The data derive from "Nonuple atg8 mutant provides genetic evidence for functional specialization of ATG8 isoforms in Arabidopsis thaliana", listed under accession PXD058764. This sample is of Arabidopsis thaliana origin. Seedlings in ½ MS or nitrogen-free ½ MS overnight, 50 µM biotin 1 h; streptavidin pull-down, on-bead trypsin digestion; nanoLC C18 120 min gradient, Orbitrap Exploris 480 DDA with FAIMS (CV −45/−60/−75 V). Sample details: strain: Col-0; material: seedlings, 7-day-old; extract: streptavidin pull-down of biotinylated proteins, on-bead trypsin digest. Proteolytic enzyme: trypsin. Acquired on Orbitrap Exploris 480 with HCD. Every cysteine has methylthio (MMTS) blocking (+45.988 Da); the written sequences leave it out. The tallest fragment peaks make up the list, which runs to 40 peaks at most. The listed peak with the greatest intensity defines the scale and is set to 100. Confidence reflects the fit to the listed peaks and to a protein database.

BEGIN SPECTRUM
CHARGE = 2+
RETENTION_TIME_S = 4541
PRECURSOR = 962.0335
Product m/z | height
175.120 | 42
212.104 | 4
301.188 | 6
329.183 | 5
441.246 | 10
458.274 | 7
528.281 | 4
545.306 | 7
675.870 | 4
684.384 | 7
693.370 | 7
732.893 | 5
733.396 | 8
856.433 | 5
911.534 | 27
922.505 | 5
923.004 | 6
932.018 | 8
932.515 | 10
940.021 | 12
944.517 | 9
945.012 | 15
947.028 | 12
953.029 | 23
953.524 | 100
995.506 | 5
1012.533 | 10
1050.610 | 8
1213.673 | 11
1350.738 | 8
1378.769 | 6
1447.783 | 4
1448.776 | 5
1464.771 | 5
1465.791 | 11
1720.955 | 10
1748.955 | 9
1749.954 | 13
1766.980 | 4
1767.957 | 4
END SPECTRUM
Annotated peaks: 175.12 -> y1 +R; 458.27 -> y4 +PSV; 545.31 -> y5 +S; 911.53 -> y9; 684.38 -> y12²⁺ +HYR; 329.18 -> b4; 693.37 -> b7 +LNH; 856.43 -> b8 +Y; 1012.53 -> b9 +R; 1378.77 -> b13; 1465.79 -> b14 +S; 733.40 -> b14²⁺; 1748.96 -> b17 +PSV; 441.25 -> y4-NH3; 528.28 -> y5-NH3; 1050.61 -> y10-NH3; 1213.67 -> y11-NH3; 1350.74 -> y12-NH3; 675.87 -> y12-NH3²⁺; 1464.77 -> y13-NH3; 732.89 -> y13-NH3²⁺; 212.10 -> b3-H2O; 995.51 -> b9-NH3; 1447.78 -> b14-H2O; 1448.78 -> b14-NH3; 301.19 -> a4; 1720.96 -> a17; 953.03 -> parent-H2O²⁺; 953.52 -> parent-NH3²⁺; 1749.95 -> b17 13C
Peptide: ATGVLNHYRPVAVSPSVR 90%
Error: +2.0 ppm; Intensity explained: 82%; Backbone bonds with an ion: 8 of 17; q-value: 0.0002; Measured neutral mass: 1922.052 Da; Order taken from the database: A1-V4, L5-N6, P10-V13, P15-V17